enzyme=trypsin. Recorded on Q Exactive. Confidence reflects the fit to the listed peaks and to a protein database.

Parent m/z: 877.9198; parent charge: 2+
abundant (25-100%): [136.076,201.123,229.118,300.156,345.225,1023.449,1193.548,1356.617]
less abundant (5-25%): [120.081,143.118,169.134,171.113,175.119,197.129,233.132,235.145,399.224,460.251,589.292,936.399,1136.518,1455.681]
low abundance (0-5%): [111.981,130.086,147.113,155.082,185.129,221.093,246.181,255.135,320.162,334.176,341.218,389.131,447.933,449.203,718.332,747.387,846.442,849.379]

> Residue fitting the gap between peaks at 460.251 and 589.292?
Observed difference: 129.041. Matching residue: glutamate (E). Residue mass: 129.043.

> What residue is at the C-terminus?
Arginine, i.e. R.

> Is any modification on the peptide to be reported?
The answer is no.

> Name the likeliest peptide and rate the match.
* DIAVYGISSMEEDGIR - confident, 99%

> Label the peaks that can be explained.
136.076,immonium Y
143.118,internal-AV-CO
171.113,internal-AV
175.119,y1+
185.129,internal-IA
201.123,a2+
221.093,internal-YG
229.118,b2+
300.156,b3+
320.162,internal-VYG
334.176,internal-AVY
345.225,y3+
399.224,b4+
460.251,y4+
589.292,y5+
718.332,y6+
849.379,y7+
936.399,y8+
1023.449,y9+
1136.518,y10+
1193.548,y11+
1356.617,y12+
1455.681,y13+

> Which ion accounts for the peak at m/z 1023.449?
What appears at m/z 1023.449 is y9+, namely the last 9 residues (SSMEEDGIR), charge 1+.

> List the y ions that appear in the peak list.
y1, y3, y4, y5, y6, y7, y8, y9, y10, y11, y12 and y13.

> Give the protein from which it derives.
V-type ATPase 116 kDa subunit (TPE_1796, S5ZVG0, Treponema pedis), residues 411 to 426.

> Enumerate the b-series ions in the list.
b2, b3 and b4.